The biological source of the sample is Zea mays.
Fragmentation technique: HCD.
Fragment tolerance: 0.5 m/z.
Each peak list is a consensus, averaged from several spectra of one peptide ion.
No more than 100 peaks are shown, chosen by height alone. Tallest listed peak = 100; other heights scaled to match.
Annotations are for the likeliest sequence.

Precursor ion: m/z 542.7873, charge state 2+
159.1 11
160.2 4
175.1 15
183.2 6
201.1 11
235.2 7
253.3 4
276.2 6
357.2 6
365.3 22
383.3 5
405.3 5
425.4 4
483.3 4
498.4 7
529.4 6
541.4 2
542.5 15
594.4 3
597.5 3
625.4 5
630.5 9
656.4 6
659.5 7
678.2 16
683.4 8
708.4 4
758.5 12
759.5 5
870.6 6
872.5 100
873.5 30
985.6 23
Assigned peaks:
ion	m/z
y3 +FAK	365.3
y7	872.5
y8 +L	985.6
y2-NH3	201.1
y7 isotope	873.5
Likeliest peptide: VLDQYTFAK - 90%
Mods: none
Elemental formula: C51H77N11O15
Backbone bonds with an ion: 3 of 8
Order not shown by the fragments: D3-T6, F7-K9